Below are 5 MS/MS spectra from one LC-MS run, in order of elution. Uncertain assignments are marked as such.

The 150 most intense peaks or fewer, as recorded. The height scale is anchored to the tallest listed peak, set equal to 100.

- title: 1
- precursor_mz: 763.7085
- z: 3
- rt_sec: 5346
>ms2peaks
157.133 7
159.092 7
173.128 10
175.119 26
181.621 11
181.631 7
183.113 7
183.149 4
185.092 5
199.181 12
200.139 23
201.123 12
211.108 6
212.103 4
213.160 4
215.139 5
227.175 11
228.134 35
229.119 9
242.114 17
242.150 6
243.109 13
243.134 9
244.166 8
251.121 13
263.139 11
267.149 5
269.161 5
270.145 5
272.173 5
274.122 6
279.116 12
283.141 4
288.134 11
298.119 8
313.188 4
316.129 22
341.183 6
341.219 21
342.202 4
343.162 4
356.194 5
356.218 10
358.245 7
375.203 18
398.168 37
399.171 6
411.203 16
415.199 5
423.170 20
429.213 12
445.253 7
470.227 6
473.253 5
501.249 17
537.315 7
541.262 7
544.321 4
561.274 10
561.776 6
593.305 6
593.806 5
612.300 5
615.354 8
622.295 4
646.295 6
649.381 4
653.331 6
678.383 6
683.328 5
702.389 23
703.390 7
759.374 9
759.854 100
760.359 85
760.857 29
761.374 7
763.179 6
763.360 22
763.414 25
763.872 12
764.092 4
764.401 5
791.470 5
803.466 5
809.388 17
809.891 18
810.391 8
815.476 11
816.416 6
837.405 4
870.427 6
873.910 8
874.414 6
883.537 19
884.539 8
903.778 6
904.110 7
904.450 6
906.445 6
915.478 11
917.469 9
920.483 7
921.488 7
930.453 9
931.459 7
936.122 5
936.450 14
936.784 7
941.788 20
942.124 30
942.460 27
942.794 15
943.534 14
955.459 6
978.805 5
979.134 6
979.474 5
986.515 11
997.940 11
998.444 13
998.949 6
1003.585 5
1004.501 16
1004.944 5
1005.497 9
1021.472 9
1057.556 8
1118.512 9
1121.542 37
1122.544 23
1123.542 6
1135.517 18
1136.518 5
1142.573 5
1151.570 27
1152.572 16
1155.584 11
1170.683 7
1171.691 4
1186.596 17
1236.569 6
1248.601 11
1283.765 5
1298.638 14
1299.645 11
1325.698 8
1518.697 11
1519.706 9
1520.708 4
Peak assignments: y1 +R at 175.119 | y5 at 649.381 | y9 at 1121.542 | y9(2+) at 561.274 | y10 +D at 1236.569 | y14 at 1518.697 | y14(2+) at 759.854 | y15(2+) +V at 809.388 | y16(2+) +E at 873.910 | y17(2+) +I at 930.453 | b2 +EW at 316.129 | b3 +L at 429.213 | b2-18 at 298.119 | b3-18 at 411.203 | b5-18 at 653.331 | a2 at 288.134 | int(PGG) at 212.103 | int(PGGA) at 283.141 | int(IEV) at 342.202 | int(LIE) at 356.218 | int(PGGAD) at 398.168 | immonium W at 159.092 | int(PGGAD) iso1 at 399.171 | y9(2+) iso1 at 561.776 | y14(2+) iso1 at 760.359 | y14(2+) iso2 at 760.857 | y15(2+) iso1 at 809.891 | y15(2+) iso2 at 810.391 | y16(2+) iso1 at 874.414 | y9 iso1 at 1122.544 | y9 iso2 at 1123.542 | y14 iso1 at 1519.706 | y14 iso2 at 1520.708
Best candidate: EWLIEVPGGADPMEDQFAKR as its M+1 isotope
Confidence: 0.90

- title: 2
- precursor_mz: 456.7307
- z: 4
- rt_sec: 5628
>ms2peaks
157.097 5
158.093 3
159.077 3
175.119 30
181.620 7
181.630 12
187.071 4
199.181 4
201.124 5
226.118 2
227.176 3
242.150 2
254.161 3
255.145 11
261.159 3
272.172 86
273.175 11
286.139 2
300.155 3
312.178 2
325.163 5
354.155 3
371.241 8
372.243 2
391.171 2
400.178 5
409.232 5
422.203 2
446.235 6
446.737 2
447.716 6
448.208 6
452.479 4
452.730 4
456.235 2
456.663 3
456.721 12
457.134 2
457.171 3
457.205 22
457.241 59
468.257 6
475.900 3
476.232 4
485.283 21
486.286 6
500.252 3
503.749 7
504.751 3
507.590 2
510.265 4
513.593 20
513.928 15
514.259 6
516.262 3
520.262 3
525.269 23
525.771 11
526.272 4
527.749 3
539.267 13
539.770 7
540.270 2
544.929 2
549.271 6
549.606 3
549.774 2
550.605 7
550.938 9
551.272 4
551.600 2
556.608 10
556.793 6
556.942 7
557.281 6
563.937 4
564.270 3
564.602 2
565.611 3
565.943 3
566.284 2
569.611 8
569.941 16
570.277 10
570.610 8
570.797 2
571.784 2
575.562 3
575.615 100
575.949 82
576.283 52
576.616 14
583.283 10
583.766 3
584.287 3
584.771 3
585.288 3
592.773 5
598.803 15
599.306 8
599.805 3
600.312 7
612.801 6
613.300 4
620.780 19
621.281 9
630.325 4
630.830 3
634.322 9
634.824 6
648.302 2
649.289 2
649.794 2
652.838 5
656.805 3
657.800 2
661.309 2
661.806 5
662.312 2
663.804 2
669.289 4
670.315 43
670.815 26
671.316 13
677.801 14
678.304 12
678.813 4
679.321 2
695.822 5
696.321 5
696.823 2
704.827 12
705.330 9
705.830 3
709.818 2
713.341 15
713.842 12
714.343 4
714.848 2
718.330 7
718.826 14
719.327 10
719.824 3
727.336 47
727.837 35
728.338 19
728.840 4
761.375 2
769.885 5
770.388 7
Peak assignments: y1 +R at 175.119 | y2 +P at 272.172 | y3 +V at 371.241 | y4 +N at 485.283 | y10(2+) at 592.773 | y11(2+) +Q at 656.805 | y12(2+) +L at 713.341 | y13(2+) +L at 769.885 | b2 +VG at 157.097 | b3 +E at 286.139 | y1-17 at 158.093 | y2-18 at 254.161 | y2-17 at 255.145 | y4-17 at 468.257 | y10-18(2+) at 583.766 | y12-17(2+) at 704.827 | y13-17(2+) at 761.375 | int(GEL) at 300.155 | int(QQIS) at 457.241 | y2 iso1 at 273.175 | y3 iso1 at 372.243 | y4 iso1 at 486.286 | y12-17(2+) iso1 at 705.330 | y12-17(2+) iso2 at 705.830 | y12(2+) iso1 at 713.842 | y12(2+) iso2 at 714.343 | y12(2+) iso3 at 714.848 | y13(2+) iso1 at 770.388
Best candidate: VGELLQQISAFDNVPR plus a calcium ion in place of two protons (+37.947 Da), site not determined
Confidence: 0.90

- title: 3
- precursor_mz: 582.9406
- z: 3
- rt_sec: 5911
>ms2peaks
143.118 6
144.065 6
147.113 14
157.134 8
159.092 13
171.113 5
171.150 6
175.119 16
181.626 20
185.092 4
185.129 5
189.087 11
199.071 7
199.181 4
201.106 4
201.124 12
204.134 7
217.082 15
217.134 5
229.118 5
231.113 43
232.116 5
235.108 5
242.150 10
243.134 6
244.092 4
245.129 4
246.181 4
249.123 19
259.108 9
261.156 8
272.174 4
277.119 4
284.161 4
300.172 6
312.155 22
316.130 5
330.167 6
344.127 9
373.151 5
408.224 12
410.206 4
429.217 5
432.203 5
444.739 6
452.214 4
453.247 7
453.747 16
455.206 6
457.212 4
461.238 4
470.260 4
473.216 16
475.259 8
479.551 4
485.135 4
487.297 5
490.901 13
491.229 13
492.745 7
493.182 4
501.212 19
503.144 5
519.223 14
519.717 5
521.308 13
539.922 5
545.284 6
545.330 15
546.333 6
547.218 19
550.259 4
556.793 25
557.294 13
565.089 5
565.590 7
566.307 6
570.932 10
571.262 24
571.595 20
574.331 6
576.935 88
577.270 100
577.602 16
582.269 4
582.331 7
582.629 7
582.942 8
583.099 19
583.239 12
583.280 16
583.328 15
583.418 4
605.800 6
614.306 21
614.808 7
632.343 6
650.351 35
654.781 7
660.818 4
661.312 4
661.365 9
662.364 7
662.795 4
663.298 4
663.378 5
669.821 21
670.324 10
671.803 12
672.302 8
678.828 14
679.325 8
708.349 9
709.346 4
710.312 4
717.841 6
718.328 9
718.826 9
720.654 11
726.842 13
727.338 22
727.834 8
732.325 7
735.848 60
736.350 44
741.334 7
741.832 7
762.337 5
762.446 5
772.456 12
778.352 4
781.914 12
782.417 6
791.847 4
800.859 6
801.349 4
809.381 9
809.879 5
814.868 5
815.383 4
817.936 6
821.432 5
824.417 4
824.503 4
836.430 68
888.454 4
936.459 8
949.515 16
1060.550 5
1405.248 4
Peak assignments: y1 +K at 147.113 | y5 at 663.378 | y6 +V at 762.446 | y11(2+) at 614.306 | y12(2+) +E at 678.828 | y13(2+) +N at 735.848 | y13(3+) at 490.901 | y14(2+) +F at 809.381 | y14(3+) at 539.922 | b2 +EF at 277.119 | y11-17(2+) at 605.800 | y12-18(2+) at 669.821 | y13-18(2+) at 726.842 | y13-17(2+) at 727.338 | y14-17(2+) at 800.859 | b2-18 at 259.108 | b3-18 at 373.151 | a2 at 249.123 | precursor-18(3+) at 576.935 | precursor(3+) at 582.942 | int(GAL) at 242.150 | precursor-18(3+) iso1 at 577.270 | precursor-18(3+) iso2 at 577.602 | precursor(3+) iso1 at 583.280 | y11(2+) iso1 at 614.808 | y12-18(2+) iso1 at 670.324 | y12(2+) iso1 at 679.325 | y13-17(2+) iso1 at 727.834 | y13(2+) iso1 at 736.350 | y14(2+) iso1 at 809.879
Best candidate: EFNEDGALAVLQQFK plus a calcium ion in place of two protons (+37.947 Da), site not determined
Confidence: 0.90

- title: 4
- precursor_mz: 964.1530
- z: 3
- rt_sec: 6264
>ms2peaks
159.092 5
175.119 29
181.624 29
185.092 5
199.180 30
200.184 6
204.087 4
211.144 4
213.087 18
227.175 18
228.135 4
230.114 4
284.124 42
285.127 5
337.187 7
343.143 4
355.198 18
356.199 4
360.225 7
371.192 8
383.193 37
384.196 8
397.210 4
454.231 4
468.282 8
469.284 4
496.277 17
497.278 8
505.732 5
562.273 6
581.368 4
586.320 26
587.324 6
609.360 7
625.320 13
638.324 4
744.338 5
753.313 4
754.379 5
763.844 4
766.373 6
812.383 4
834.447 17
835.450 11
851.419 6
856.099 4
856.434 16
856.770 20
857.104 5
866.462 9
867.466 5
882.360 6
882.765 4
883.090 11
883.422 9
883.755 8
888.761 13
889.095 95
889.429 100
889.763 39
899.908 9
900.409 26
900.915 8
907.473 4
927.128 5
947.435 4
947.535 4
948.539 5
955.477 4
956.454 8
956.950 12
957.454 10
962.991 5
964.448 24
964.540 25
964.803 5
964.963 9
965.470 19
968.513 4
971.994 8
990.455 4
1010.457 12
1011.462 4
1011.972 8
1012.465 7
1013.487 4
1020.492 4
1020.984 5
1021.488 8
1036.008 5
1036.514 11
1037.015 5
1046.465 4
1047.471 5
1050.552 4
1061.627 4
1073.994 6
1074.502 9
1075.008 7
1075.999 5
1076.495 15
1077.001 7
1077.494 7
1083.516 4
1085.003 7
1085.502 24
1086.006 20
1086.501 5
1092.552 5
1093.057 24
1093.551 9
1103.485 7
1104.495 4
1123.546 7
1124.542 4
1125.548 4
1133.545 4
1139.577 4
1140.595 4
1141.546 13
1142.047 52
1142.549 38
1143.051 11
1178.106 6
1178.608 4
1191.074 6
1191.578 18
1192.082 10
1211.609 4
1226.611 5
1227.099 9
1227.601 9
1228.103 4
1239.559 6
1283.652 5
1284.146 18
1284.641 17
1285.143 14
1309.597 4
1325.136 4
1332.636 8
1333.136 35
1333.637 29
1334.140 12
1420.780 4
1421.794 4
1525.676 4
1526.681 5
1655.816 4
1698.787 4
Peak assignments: y3 +NVK at 360.225 | y5 +PE at 586.320 | y6 +S(ph) at 753.313 | y7 +E at 882.360 | y8 +K at 1010.457 | y8(2+) at 505.732 | y9 +I at 1123.546 | y9(2+) at 562.273 | y11 +AD at 1309.597 | y13 +SE at 1525.676 | y16(2+) +TTA at 899.908 | y17(2+) +L at 956.454 | y18(2+) +Q at 1020.492 | y19(2+) +E at 1085.003 | y20(2+) +L at 1141.546 | y21(2+) +V at 1191.074 | y24(2+) +PDA at 1332.636 | y24(3+) at 888.761 | b2 +LL at 227.175 | b6 at 609.360 | y10-98 at 1140.595 | y17-98(2+) at 907.473 | y18-17(2+) at 1011.972 | y19-98(2+) at 1036.008 | y19-17(2+) at 1076.495 | y20-98(2+) at 1092.552 | y24-98(2+) at 1283.652 | a2 at 199.180 | a6 at 581.368 | int(PDA) at 284.124 | int(LEQ) at 371.192 | int(PDAV) at 383.193 | int(LPDA) at 397.210 | int(PDAVL) at 496.277 | int(PDAVLE) at 625.320 | a2 iso1 at 200.184 | int(PDA) iso1 at 285.127 | int(PDAV) iso1 at 384.196 | int(PDAVL) iso1 at 497.278 | y5 iso1 at 587.324 | y17(2+) iso1 at 956.950 | y17(2+) iso2 at 957.454 | y8 iso1 at 1011.462 | y18-17(2+) iso1 at 1012.465 | y19-98(2+) iso1 at 1036.514 | y19-98(2+) iso2 at 1037.015 | y19-17(2+) iso1 at 1077.001 | y19-17(2+) iso2 at 1077.494 | y9 iso1 at 1124.542 | y9 iso2 at 1125.548 | y13 iso1 at 1526.681
Best candidate: LLPDAVLEQLTTASEADIKES(ph)PENVK
Confidence: 0.98

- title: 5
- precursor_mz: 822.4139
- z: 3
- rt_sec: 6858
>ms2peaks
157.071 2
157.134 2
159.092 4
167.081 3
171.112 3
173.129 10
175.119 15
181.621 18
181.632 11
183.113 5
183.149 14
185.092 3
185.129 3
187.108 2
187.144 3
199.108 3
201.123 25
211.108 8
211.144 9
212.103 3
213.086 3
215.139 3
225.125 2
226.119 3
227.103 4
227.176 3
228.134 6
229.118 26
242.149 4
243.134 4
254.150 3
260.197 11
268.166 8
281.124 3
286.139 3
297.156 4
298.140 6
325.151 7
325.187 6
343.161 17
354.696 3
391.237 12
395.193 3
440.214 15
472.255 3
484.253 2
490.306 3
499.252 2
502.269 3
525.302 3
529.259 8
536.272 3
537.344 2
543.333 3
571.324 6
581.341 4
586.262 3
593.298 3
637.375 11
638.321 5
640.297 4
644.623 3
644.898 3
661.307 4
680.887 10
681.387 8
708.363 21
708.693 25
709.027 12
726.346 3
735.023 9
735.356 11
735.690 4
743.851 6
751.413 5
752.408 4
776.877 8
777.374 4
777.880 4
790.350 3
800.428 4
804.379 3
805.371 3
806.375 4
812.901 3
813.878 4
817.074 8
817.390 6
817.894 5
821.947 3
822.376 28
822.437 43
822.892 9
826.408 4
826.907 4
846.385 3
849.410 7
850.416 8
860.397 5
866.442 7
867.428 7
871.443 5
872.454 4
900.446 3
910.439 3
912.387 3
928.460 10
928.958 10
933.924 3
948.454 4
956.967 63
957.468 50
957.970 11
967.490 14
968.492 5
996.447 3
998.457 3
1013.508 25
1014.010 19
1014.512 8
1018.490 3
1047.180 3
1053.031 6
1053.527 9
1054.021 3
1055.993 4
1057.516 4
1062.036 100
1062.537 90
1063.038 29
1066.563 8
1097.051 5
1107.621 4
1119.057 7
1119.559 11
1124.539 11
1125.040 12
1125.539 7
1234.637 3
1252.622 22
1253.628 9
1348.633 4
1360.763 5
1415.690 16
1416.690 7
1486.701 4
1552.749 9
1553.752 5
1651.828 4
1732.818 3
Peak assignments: y2 +LK at 260.197 | y3 +M at 391.237 | y4 +V at 490.306 | y5 +F at 637.375 | y7 +ND at 866.442 | y8 +T at 967.490 | y8(2+) at 484.253 | y9 +V at 1066.563 | y11 +GE at 1252.622 | y12 +Y at 1415.690 | y13 +H at 1552.749 | y13(2+) at 776.877 | y14 +V at 1651.828 | y14(2+) at 826.408 | y16(2+) +GF at 928.460 | y17(2+) +G at 956.967 | y18(2+) +L at 1013.508 | y19(2+) +P at 1062.036 | y19(3+) at 708.363 | y20(2+) +N at 1119.057 | b2 +S(fo)I at 229.118 | b3 +N at 343.161 | b4 +P at 440.214 | y7-17 at 849.410 | y17-17(2+) at 948.454 | y19-18(2+) at 1053.031 | y19-17(2+) at 1053.527 | b2-18 at 211.108 | b3-18 at 325.151 | b5-17 at 536.272 | b6-17 at 593.298 | a2 at 201.123 | int(LG) at 171.112 | int(PL-28) at 183.149 | int(PL) at 211.144 | int(NP) at 212.103 | int(IN) at 228.134 | int(PLG) at 268.166 | int(GEV) at 286.139 | int(INP) at 325.187 | int(PLGGF) at 472.255 | int(PLGGFV) at 571.324 | y19(3+) iso1 at 708.693 | y19(3+) iso2 at 709.027 | y13(2+) iso1 at 777.374 | y13(2+) iso2 at 777.880 | y14(2+) iso1 at 826.907 | y16(2+) iso1 at 928.958 | y17(2+) iso1 at 957.468 | y17(2+) iso2 at 957.970 | y8 iso1 at 968.492 | y18(2+) iso1 at 1014.010 | y18(2+) iso2 at 1014.512 | y19-17(2+) iso1 at 1054.021 | y19(2+) iso1 at 1062.537 | y19(2+) iso2 at 1063.038 | y20(2+) iso1 at 1119.559 | y11 iso1 at 1253.628 | y12 iso1 at 1416.690 | y13 iso1 at 1553.752
Best candidate: S(fo)INPLGGFVHYGEVTNDFVMLK
Confidence: 0.55
Competing matches: (fo)-SINPLGGFVHYGEVTNDFVMLK (0.30)

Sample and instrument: Sample organism: Cricetulus griseus. Cells treated briefly with cycloheximide, pelleted, RIPA lysis with sonication, semi-automated SP3 tryptic digestion; nano-LC C18 (50 cm PepMap) 140 min gradient, Orbitrap Eclipse positive-mode DDA with HCD, Orbitrap MS2. Sample details: strain: CHO-K1GS (non-antibody producing); material: cell pellet; medium: CD FortiCHO with 4 mM L-glutamine; treatment: cycloheximide before harvest; dose: 100 µg/ml for 5 min; time: 96 h (exponential phase). The proteins were cleaved with trypsin. The fragmentation method was HCD, and the measurements were made on Orbitrap Eclipse.